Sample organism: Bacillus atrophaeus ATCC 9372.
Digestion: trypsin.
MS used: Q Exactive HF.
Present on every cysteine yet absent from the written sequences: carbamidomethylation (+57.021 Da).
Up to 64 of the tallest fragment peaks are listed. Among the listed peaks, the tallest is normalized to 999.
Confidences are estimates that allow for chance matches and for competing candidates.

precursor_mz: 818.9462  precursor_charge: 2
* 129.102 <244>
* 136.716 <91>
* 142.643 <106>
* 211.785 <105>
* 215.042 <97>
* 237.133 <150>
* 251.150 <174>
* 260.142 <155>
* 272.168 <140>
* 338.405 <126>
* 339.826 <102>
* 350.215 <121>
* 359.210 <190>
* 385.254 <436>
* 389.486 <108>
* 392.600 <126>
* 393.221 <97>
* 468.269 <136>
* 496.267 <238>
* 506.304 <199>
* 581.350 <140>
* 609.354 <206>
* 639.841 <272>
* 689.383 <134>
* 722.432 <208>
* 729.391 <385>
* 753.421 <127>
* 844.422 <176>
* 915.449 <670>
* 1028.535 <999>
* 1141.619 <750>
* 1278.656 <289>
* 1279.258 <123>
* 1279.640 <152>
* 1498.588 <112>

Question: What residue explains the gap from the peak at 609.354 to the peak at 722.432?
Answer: Here the gap is 113.078, a match for leucine or isoleucine (L/I) with its residue mass of 113.084.

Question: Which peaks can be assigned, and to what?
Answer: {"237.13": "int(VH)", "251.15": "int(HL)", "260.14": "b2", "272.17": "y2", "350.22": "int(VHL)", "359.21": "b3", "385.25": "y3", "496.27": "b4", "609.35": "b5", "639.84": "y12++", "689.38": "y13++", "722.43": "b6", "729.39": "y7", "753.42": "y14++", "844.42": "y8", "915.45": "y9", "1028.54": "y10", "1141.62": "y11", "1278.66": "y12"}

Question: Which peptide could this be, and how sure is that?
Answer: MKVHLIADSAADLPR
ID confidence: confident, 99%

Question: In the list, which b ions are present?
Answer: b2, b3, b4, b5 and b6.

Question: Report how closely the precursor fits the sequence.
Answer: m/z calculated: 818.9456. Resulting error: +0.7 ppm.

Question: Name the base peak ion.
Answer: Peak m/z 1028.535 -> y10: the last 10 residues (IADSAADLPR), charge 1+.

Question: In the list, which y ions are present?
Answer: y2, y3, y7, y8, y9, y10, y11, y12, y13 and y14.